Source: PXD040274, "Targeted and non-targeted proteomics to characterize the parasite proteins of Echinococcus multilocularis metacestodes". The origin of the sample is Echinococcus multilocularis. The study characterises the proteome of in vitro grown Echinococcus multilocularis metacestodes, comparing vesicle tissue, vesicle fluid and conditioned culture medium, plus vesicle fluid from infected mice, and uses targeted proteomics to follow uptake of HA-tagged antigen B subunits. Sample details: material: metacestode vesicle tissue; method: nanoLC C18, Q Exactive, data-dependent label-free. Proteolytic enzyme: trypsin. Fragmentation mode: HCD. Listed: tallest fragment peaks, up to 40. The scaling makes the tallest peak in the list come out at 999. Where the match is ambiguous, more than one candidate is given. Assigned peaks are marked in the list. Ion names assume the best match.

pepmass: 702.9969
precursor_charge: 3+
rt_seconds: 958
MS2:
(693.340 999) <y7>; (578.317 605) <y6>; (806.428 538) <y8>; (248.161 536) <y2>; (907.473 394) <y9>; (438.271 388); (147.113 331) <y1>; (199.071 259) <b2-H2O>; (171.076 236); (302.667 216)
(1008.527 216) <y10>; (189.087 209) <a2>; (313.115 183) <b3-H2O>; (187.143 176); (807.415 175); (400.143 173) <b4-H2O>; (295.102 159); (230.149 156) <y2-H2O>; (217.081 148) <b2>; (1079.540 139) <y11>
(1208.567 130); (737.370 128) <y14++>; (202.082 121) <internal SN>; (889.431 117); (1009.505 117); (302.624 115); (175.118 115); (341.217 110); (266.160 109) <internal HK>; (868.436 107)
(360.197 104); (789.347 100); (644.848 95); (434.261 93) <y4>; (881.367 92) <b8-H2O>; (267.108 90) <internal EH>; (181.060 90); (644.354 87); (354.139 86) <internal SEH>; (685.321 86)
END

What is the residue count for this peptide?
A total of 20 residues.

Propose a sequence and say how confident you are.
ESNSSEHKEATTLDGSSVTK - confident